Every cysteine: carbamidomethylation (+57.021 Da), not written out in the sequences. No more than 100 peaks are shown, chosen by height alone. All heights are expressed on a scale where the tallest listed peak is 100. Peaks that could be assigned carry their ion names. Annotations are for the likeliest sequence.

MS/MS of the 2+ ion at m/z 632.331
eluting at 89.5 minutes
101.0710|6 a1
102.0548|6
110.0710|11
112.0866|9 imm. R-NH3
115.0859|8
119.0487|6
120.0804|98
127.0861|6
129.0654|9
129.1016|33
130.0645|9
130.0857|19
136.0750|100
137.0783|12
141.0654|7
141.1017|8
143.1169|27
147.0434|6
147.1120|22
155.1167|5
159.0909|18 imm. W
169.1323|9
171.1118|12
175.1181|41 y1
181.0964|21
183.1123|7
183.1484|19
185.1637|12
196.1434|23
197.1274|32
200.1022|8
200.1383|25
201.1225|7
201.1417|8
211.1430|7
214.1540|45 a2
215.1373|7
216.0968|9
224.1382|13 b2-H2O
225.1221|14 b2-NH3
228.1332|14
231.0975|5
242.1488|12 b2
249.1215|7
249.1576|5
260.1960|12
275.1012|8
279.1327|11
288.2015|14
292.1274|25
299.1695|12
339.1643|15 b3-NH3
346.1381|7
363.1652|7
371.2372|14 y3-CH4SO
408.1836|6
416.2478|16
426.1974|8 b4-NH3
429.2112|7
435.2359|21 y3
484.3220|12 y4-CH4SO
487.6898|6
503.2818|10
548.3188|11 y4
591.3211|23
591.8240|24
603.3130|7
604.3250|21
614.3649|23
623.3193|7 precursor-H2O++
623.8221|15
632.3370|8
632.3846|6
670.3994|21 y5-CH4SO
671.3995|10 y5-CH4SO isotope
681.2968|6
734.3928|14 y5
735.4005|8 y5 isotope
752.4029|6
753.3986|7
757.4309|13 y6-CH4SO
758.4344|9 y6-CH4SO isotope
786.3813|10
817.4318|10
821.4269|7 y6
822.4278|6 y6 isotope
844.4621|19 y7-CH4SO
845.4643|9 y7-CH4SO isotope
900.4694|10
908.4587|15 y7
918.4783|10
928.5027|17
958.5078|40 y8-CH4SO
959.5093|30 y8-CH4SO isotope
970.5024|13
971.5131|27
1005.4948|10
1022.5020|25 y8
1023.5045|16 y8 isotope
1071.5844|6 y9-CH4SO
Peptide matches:
* QLNSSWILM[Oxidation]R 99%
Mods: oxidation on M9
Matched intensity: 33%
Neutral mass: 1262.647 Da
Stretches of unproven order: Q1-L2, L8-M9

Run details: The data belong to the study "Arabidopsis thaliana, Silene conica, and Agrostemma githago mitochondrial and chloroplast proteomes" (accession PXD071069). Conditions of this sample: organism: Arabidopsis thaliana; strain: Col-0; material: purified chloroplasts from rosette leaves; time: about 9 weeks after sowing; medium: potting mix, short day (10 h light); extract: PreOmics iST lysis, S-trap tryptic digest. Digestion of the proteins employed trypsin. Measured on Q Exactive HF (HCD).